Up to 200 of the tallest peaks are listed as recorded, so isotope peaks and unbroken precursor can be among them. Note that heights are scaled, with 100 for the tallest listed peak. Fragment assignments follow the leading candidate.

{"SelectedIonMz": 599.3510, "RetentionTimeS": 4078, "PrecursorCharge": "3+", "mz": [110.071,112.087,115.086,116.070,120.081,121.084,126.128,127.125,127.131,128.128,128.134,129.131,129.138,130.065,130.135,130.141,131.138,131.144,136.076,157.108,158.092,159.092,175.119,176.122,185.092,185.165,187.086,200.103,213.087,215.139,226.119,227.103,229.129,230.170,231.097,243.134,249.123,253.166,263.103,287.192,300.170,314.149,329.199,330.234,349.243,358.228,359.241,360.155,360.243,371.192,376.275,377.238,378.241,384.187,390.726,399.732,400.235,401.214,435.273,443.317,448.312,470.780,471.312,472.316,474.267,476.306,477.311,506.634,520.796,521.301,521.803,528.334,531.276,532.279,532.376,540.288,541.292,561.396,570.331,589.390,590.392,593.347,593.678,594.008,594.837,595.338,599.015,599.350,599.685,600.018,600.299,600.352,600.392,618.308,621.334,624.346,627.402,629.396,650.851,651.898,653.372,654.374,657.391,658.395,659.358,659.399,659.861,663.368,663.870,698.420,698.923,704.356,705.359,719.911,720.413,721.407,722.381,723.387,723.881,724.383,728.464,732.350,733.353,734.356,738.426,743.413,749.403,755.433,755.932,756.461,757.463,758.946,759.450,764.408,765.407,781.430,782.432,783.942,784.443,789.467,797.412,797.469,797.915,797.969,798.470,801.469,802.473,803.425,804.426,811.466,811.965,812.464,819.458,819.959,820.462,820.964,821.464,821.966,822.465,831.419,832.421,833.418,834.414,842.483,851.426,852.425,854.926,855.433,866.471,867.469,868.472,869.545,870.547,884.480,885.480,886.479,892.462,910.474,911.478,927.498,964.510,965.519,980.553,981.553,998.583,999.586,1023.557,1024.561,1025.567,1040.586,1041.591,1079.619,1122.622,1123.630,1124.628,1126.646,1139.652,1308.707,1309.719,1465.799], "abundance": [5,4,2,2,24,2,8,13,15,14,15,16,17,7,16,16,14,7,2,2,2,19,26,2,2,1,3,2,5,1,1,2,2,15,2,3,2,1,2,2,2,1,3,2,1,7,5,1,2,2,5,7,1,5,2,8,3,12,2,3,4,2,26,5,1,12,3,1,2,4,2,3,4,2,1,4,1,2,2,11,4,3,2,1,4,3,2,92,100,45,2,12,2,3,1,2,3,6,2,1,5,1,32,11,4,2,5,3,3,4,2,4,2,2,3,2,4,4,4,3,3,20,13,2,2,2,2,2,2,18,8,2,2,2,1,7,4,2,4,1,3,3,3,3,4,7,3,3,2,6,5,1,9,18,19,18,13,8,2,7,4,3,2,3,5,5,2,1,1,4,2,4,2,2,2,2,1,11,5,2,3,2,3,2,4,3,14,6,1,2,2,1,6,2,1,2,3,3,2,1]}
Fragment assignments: 175.119 y1 +R | 401.214 y3 +PE | 399.732 y6^2 +QLR | 927.498 y7 +E | 1040.586 y8 +L | 520.796 y8^2 | 1139.652 y9 +V | 570.331 y9^2 | 663.368 y10^2 +W | 719.911 y11^2 +L | 755.433 y12^2 +A | 287.192 b1 +[TMT6plex]-G | 358.228 b2 +A | 471.312 b3 +L | 657.391 b4 +W | 756.461 b5 +V | 869.545 b6 +L | 998.583 b7 +E | 1126.646 b8 +Q | 698.420 b10^2 +LR | 811.466 b12^2 +PE | 157.108 y1-18 | 158.092 y1-17 | 384.187 y3-17 | 540.288 y4-17 | 653.372 y5-17 | 781.430 y6-17 | 390.726 y6-18^2 | 910.474 y7-17 | 1023.557 y8-17 | 1122.622 y9-17 | 1308.707 y10-17 | 738.426 b11-17^2 | 330.234 a2 | 443.317 a3 | 629.396 a4 | 728.464 a5 | 593.347 precursor-18^3 | 599.350 precursor^3 | 215.139 LE-28 internal | 227.103 PE internal | 243.134 LE internal | 300.170 LW internal | 371.192 LEQ internal | 112.087 immonium R-17 | 159.092 immonium W | 230.170 intact tag | 126.128 reporter | 127.125 reporter | 127.131 reporter | 128.128 reporter | 128.134 reporter | 129.131 reporter | 129.138 reporter | 130.135 reporter | 130.141 reporter | 131.138 reporter | 131.144 reporter | 176.122 y1 M+1 | 400.235 y6^2 M+1 | 472.316 b3 M+1 | 541.292 y4-17 M+1 | 593.678 precursor-18^3 M+1 | 594.008 precursor-18^3 M+2 | 599.685 precursor^3 M+1 | 600.018 precursor^3 M+2 | 600.352 precursor^3 M+3 | 654.374 y5-17 M+1 | 658.395 b4 M+1 | 659.399 b4 M+2 | 663.870 y10^2 M+1 | 698.923 b10^2 M+1 | 720.413 y11^2 M+1 | 755.932 y12^2 M+1 | 757.463 b5 M+1 | 782.432 y6-17 M+1 | 811.965 b12^2 M+1 | 812.464 b12^2 M+2 | 870.547 b6 M+1 | 911.478 y7-17 M+1 | 999.586 b7 M+1 | 1024.561 y8-17 M+1 | 1025.567 y8-17 M+2 | 1041.591 y8 M+1 | 1123.630 y9-17 M+1 | 1124.628 y9-17 M+2 | 1309.719 y10-17 M+1
Plausible peptides:
1. [TMT6plex]-GALWVLEQLRPER (99%)
Modified residues: a TMT 6/10/11-plex tag on the N-terminus
Molecular formula: C79[13C]4H135N22[15N]O21
Precursor error: +0.2 ppm
Intensity explained: 64%
Bonds covered: 10 of 12
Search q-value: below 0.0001
Source protein: Endonuclease G, mitochondrial (Endog, O08600)
Position in protein: 88-100
Taxon: Mus musculus

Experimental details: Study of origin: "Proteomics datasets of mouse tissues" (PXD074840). Sample organism: Mus musculus. Enzyme: trypsin. Which instrument and fragmentation? Orbitrap Exploris 240 and HCD.